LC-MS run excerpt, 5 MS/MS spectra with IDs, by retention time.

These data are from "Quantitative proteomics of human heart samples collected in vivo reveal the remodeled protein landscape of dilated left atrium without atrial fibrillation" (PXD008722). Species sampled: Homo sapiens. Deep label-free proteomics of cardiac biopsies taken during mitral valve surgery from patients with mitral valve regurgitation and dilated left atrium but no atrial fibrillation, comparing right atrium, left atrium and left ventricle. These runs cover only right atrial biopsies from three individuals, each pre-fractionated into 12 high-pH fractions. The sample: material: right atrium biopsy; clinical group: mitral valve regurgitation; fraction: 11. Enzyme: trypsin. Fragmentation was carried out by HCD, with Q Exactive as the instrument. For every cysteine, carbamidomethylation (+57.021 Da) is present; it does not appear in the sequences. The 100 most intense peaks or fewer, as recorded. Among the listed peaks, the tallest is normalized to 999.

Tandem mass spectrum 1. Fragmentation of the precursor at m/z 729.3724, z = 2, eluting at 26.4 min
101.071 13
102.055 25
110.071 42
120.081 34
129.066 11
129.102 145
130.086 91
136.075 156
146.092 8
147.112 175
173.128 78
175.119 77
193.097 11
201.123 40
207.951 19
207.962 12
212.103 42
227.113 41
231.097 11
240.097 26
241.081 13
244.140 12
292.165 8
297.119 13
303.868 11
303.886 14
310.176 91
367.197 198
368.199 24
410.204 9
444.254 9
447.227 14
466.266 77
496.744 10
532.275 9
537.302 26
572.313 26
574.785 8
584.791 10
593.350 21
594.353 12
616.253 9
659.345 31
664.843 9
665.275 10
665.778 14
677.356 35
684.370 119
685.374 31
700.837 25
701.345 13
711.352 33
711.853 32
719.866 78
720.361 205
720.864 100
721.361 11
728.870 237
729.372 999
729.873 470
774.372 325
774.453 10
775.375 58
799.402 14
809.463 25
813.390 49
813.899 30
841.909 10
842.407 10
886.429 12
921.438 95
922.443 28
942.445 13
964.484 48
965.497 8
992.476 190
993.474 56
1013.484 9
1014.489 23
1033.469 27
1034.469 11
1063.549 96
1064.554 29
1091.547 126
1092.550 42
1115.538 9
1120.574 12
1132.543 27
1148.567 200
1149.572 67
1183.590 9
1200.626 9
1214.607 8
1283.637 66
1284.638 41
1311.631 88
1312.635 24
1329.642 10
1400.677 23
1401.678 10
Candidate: SRVTQSN[+0.9840]FAVGYK (99%)
Bond coverage: 11 of 12 | Species: Homo sapiens
Fragment assignments:
y1: 147.112
y2: 310.176
y3: 367.197
y4: 466.266
y5: 537.302
y6: 684.370
y7: 799.402
y8: 886.429
y9: 1014.489
y10: 1115.538
y11: 1214.607
b2: 244.140
b4: 444.254
b5: 572.313
b6: 659.345
b7: 774.372
b8: 921.438
b9: 992.476
b9^2: 496.744
b10: 1091.547
b11: 1148.567
b11^2: 574.785
b12: 1311.631
y1-18: 129.102
y1-17: 130.086
y2-18: 292.165
b2-17: 227.113
a9: 964.484
a10: 1063.549
a11: 1120.574
a12: 1283.637
precursor-18^2: 720.361
precursor^2: 729.372
VT-28 internal: 173.128
VT internal: 201.123
imm Q: 101.071
imm F: 120.081
imm Y: 136.075
y3 iso1: 368.199
y6 iso1: 685.374
precursor-18^2 iso1: 720.864
precursor-18^2 iso2: 721.361
precursor^2 iso1: 729.873
b7 iso1: 775.375
b8 iso1: 922.443
b9 iso1: 993.474
a10 iso1: 1064.554
b10 iso1: 1092.550
b11 iso1: 1149.572
a12 iso1: 1284.638
b12 iso1: 1312.635

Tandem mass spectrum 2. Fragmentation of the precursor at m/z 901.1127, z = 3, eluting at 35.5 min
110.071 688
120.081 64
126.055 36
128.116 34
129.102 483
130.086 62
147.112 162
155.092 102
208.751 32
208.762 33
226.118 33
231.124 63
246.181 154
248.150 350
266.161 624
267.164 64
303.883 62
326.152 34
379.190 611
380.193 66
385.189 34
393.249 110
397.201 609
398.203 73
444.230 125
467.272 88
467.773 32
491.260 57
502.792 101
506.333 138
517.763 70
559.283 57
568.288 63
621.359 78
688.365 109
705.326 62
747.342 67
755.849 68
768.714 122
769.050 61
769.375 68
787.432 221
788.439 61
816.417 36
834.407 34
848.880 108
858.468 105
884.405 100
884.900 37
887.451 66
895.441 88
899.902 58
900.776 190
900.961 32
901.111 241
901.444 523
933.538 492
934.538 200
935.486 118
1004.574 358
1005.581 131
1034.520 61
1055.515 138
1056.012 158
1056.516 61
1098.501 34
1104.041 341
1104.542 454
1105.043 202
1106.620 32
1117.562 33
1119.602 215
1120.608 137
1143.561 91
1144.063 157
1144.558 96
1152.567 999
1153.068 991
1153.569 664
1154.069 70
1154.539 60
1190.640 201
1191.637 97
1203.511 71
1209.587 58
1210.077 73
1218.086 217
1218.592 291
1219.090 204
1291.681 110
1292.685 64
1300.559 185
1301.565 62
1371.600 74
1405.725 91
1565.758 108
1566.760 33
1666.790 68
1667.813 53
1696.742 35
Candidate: HKMPPPQAFTCNTADAPSKDIFVK selected as M+1 (99%)
Bond coverage: 19 of 23 | Species: Homo sapiens
Fragment assignments:
y1: 147.112
y2: 246.181
y3: 393.249
y4: 506.333
y5: 621.359
y8: 933.538
y8^2: 467.272
y9: 1004.574
y9^2: 502.792
y10: 1119.602
y11: 1190.640
y12: 1291.681
y13: 1405.725
y14: 1565.758
y19^2: 1055.515
y20^2: 1104.041
y21^2: 1152.567
y21^3: 768.714
y22^2: 1218.086
b2: 266.161
b3: 397.201
b7: 816.417
b8: 887.451
b8^2: 444.230
b9: 1034.520
b9^2: 517.763
b10^2: 568.288
b12^2: 705.326
b13^2: 755.849
b15: 1696.742
b15^2: 848.880
b16^2: 884.405
b21^2: 1154.539
y1-18: 129.102
y1-17: 130.086
y21-18^2: 1143.561
y21-17^2: 1144.063
b2-18: 248.150
b3-18: 379.190
b10-18: 1117.562
b10-18^2: 559.283
b13-17^2: 747.342
precursor^3: 900.776
PQ internal: 226.118
MPP internal: 326.152
PPPQA internal: 491.260
PSKDIF internal: 688.365
imm H: 110.071
imm F: 120.081
b2 iso1: 267.164
b3-18 iso1: 380.193
b3 iso1: 398.203
y8^2 iso1: 467.773
y21^3 iso1: 769.050
b16^2 iso1: 884.900
precursor^3 iso1: 901.111
precursor^3 iso2: 901.444
y8 iso1: 934.538
y9 iso1: 1005.581
y19^2 iso1: 1056.012
y19^2 iso2: 1056.516
y20^2 iso1: 1104.542
y20^2 iso2: 1105.043
y10 iso1: 1120.608
y21-17^2 iso1: 1144.558
y21^2 iso1: 1153.068
y21^2 iso2: 1153.569
y21^2 iso3: 1154.069
y11 iso1: 1191.637
y22^2 iso1: 1218.592
y22^2 iso2: 1219.090
y12 iso1: 1292.685
y14 iso1: 1566.760

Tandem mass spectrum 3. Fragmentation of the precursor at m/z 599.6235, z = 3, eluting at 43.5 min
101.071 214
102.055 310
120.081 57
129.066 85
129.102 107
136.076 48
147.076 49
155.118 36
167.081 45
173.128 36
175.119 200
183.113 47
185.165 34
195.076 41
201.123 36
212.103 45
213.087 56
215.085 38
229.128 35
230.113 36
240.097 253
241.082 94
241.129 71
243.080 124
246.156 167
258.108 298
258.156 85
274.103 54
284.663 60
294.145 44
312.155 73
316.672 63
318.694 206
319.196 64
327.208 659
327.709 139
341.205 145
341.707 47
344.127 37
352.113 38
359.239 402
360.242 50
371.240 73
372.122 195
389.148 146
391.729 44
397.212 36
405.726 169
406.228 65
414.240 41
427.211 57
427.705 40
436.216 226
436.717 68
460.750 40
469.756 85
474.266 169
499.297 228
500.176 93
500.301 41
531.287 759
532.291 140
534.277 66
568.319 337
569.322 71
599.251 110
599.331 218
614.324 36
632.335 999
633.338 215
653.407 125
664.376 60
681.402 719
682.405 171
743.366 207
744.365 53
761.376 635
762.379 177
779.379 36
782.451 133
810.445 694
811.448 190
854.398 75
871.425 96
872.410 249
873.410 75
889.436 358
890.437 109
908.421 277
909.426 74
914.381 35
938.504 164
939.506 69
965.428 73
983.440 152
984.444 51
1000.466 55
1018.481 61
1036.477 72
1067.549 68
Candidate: TRLQS[+79.9663]LEQETGDIAR (99%)
Bond coverage: 12 of 14 | Species: Homo sapiens
Fragment assignments:
y1: 175.119
y2: 246.156
y3: 359.239
y4: 474.266
y5: 531.287
y6: 632.335
y6^2: 316.672
y7: 761.376
y8: 889.436
y9: 1018.481
b2: 258.156
b3: 371.240
b4: 499.297
b6: 779.379
b7: 908.421
b8: 1036.477
y2-17: 229.128
y6-18: 614.324
y7-18: 743.366
y8-18: 871.425
y8-17: 872.410
y8-18^2: 436.216
y9-18: 1000.466
b2-17: 241.129
b5-98: 568.319
b5-98^2: 284.663
b6-98: 681.402
b6-98^2: 341.205
b7-98: 810.445
b7-98^2: 405.726
b8-98: 938.504
b8-98^2: 469.756
b9-98: 1067.549
b9-98^2: 534.277
EQ-28 internal: 230.113
EQ-18 internal: 240.097
EQ internal: 258.108
TGD internal: 274.103
imm Q: 101.071
imm E: 102.055
b6-98^2 iso1: 341.707
y3 iso1: 360.242
b7-98^2 iso1: 406.228
y8-18^2 iso1: 436.717
b4 iso1: 500.301
y5 iso1: 532.291
b5-98 iso1: 569.322
y6 iso1: 633.338
b6-98 iso1: 682.405
y7-18 iso1: 744.365
y7 iso1: 762.379
b7-98 iso1: 811.448
y8-17 iso1: 873.410
y8 iso1: 890.437
b7 iso1: 909.426
b8-98 iso1: 939.506

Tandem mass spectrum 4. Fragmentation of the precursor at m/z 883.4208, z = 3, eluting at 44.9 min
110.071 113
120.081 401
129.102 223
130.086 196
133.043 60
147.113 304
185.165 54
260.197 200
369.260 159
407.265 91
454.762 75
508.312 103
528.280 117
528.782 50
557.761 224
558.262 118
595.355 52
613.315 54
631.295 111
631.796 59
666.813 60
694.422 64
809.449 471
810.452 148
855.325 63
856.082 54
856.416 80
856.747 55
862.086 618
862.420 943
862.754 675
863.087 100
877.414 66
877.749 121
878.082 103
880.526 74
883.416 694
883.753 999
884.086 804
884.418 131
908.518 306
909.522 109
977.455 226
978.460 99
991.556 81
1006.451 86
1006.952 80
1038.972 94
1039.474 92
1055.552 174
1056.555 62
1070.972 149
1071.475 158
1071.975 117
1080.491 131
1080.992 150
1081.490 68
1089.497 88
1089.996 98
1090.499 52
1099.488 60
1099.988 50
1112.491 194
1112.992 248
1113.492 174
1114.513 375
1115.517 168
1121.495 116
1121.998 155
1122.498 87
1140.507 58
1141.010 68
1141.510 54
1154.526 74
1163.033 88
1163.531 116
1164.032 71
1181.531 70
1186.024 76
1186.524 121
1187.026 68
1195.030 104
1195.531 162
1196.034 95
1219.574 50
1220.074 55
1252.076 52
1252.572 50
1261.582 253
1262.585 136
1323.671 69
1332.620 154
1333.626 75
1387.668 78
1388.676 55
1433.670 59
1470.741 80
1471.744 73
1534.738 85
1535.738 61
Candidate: LVRPEVDVM[+15.9949]CTAFHD[-18.0106]NEETFLK (85%) / other (15%)
Bond coverage: 16 of 21 | Species: Homo sapiens
Fragment assignments:
y1: 147.113
y2: 260.197
y3: 407.265
y4: 508.312
y8: 977.455
y9: 1114.513
y9^2: 557.761
y10: 1261.582
y10^2: 631.295
y11: 1332.620
y11^2: 666.813
y12: 1433.670
y19^2: 1140.507
b3: 369.260
b5: 595.355
b6: 694.422
b7: 809.449
b8: 908.518
b8^2: 454.762
b9: 1055.552
b9^2: 528.280
b12: 1387.668
b13: 1534.738
b17^2: 1006.451
b18^2: 1070.972
b19^2: 1121.495
b20^2: 1195.030
y1-18: 129.102
y1-17: 130.086
b9-64: 991.556
b12-64: 1323.671
b13-64: 1470.741
b19-18^2: 1112.491
b20-18^2: 1186.024
b20-17^2: 1186.524
a2: 185.165
a8: 880.526
precursor-64^3: 862.086
precursor-18^3: 877.414
precursor-17^3: 877.749
precursor^3: 883.416
imm H: 110.071
imm F: 120.081
imm C(cam): 133.043
b9^2 iso1: 528.782
y9^2 iso1: 558.262
y10^2 iso1: 631.796
b7 iso1: 810.452
precursor-64^3 iso1: 862.420
precursor-64^3 iso2: 862.754
precursor-64^3 iso3: 863.087
precursor-17^3 iso1: 878.082
precursor^3 iso1: 883.753
precursor^3 iso2: 884.086
precursor^3 iso3: 884.418
b8 iso1: 909.522
y8 iso1: 978.460
b17^2 iso1: 1006.952
b9 iso1: 1056.555
b18^2 iso1: 1071.475
b18^2 iso2: 1071.975
b19-18^2 iso1: 1112.992
b19-18^2 iso2: 1113.492
y9 iso1: 1115.517
b19^2 iso1: 1121.998
b19^2 iso2: 1122.498
y19^2 iso1: 1141.010
y19^2 iso2: 1141.510
b20-17^2 iso1: 1187.026
b20^2 iso1: 1195.531
b20^2 iso2: 1196.034
y10 iso1: 1262.585
y11 iso1: 1333.626
b12 iso1: 1388.676
b13-64 iso1: 1471.744
b13 iso1: 1535.738

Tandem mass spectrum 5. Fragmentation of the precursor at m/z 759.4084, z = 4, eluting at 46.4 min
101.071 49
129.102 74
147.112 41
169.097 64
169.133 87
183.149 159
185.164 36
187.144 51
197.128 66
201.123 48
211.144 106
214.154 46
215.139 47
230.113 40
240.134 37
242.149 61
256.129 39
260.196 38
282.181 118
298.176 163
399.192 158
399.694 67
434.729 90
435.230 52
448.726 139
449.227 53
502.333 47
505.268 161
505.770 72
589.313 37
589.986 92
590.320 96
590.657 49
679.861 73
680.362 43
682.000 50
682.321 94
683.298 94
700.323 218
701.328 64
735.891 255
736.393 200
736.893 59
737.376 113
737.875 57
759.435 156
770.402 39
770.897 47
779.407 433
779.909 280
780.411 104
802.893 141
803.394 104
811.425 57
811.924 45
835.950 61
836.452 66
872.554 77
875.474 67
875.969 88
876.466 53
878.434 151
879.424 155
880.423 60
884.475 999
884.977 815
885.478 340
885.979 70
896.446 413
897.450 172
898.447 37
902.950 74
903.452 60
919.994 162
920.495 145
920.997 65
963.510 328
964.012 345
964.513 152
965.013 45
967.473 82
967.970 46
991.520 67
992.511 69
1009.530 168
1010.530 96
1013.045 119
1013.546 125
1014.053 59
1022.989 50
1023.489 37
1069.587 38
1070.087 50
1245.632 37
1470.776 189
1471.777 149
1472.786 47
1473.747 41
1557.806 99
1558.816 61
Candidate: QLNETGGPVLVSAPISPEEQDKLENKLK selected as M+1 (99%)
Bond coverage: 14 of 27 | Species: Homo sapiens
Fragment assignments:
y1: 147.112
y2: 260.196
y4: 502.333
y7: 872.554
y12: 1470.776
y12^2: 735.891
y13: 1557.806
y13^2: 779.407
y14^2: 835.950
y15^2: 884.475
y15^3: 589.986
y16^2: 919.994
y17^2: 963.510
y18^2: 1013.045
y19^2: 1069.587
b2: 242.149
b7: 700.323
b9: 896.446
b10: 1009.530
y1-18: 129.102
y13-18^2: 770.402
y13-17^2: 770.897
y15-18^2: 875.474
y15-17^2: 875.969
b7-17: 683.298
b9-18: 878.434
b9-17: 879.424
b10-18: 991.520
b10-17: 992.511
a1: 101.071
a2: 214.154
AP internal: 169.097
PV-28 internal: 169.133
PI-28 internal: 183.149
PV internal: 197.128
IS internal: 201.123
PI internal: 211.144
SAP internal: 256.129
API internal: 282.181
PIS internal: 298.176
y15^3 iso1: 590.320
y15^3 iso2: 590.657
b7 iso1: 701.328
y12^2 iso1: 736.393
y12^2 iso2: 736.893
y13^2 iso1: 779.909
y13^2 iso2: 780.411
y14^2 iso1: 836.452
y15-17^2 iso1: 876.466
b9-17 iso1: 880.423
y15^2 iso1: 884.977
y15^2 iso2: 885.478
y15^2 iso3: 885.979
b9 iso1: 897.450
b9 iso2: 898.447
y16^2 iso1: 920.495
y16^2 iso2: 920.997
y17^2 iso1: 964.012
y17^2 iso2: 964.513
y17^2 iso3: 965.013
b10 iso1: 1010.530
y18^2 iso1: 1013.546
y18^2 iso2: 1014.053
y19^2 iso1: 1070.087
y12 iso1: 1471.777
y12 iso2: 1472.786
y13 iso1: 1558.816